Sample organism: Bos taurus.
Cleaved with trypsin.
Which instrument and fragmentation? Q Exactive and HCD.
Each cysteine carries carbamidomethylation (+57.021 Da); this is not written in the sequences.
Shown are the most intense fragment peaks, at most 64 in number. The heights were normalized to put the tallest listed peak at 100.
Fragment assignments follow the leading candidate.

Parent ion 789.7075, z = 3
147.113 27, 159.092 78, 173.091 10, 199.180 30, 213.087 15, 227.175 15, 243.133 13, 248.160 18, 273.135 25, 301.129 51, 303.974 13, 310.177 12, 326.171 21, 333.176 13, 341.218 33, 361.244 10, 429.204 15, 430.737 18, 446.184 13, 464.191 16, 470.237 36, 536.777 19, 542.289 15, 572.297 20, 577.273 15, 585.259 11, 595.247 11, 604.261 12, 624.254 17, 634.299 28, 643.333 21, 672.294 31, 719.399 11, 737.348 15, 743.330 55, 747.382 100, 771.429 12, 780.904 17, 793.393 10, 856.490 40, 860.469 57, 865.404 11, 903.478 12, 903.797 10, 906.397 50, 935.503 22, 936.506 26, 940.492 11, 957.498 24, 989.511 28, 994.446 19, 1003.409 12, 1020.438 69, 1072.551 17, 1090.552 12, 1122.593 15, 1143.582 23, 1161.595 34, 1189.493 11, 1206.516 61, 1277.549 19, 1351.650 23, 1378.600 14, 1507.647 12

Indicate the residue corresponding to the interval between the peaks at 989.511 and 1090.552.
The difference is 101.041, which corresponds to threonine (T), residue mass 101.048.

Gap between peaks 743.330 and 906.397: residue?
Subtraction gives 163.067, which matches the residue mass of tyrosine (Y) (163.063).

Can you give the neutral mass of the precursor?
(m/z − 1.00728) × 3 = 2366.101 Da.

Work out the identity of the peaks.
147.11 y1
333.18 y3
470.24 y4
585.26 y5
672.29 y6
743.33 y7
906.40 y8
1020.44 y9
1206.52 y10
1277.55 y11
1378.60 y12
1507.65 y13
301.13 b2
464.19 b3
577.27 b4
634.30 b5
747.38 b6
860.47 b7
430.74 b7 2+
989.51 b8
1090.55 b9
1161.60 b10
1003.41 y9-NH3
1189.49 y10-NH3
595.25 y10-NH3 2+
446.18 b3-H2O
1072.55 b9-H2O
536.78 b9-H2O 2+
1143.58 b10-H2O
572.30 b10-H2O 2+
273.14 a2
173.09 int. TA
199.18 int. II-CO
227.18 int. II
243.13 int. IE
159.09 W immonium

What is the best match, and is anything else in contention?
HYYIGIIETAWNYASDHGEK
Certainty: very high
Likely interfering peptide: LHDEEIQELQAQIQEQHVQIDMDVSKPDLTAALR, 5+, precursor 789.00. Ions: b6 737.35, y8 856.49, b7 865.40, b8 994.45